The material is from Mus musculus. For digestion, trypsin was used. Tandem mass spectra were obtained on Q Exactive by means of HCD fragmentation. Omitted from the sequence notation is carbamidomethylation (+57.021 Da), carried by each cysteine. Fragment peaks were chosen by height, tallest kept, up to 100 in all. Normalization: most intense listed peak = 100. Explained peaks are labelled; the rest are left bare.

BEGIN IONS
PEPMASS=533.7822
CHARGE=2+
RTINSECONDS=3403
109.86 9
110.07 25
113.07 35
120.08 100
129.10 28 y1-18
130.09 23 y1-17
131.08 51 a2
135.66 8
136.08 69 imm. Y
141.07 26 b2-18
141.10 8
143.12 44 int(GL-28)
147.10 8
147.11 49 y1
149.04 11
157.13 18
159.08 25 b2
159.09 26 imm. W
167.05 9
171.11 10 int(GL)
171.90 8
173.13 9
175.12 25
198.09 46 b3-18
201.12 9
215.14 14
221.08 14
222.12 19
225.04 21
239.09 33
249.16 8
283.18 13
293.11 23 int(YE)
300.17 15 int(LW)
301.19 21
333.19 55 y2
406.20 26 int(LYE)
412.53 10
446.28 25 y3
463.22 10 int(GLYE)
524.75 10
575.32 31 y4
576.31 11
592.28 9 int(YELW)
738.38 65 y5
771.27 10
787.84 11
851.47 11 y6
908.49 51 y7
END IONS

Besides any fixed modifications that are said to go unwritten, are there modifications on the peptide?
Modifications to report: none.

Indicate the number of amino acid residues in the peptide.
Residues: 9.

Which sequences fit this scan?
GTGLYELWK (prob. 0.99)

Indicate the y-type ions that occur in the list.
y1, y2, y3, y4, y5, y6 and y7.

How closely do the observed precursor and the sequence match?
The m/z should be 533.7820 in theory, so the error is +0.3 ppm.

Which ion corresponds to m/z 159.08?
m/z 159.08 is b2: the first 2 residues (GT), charge 1+.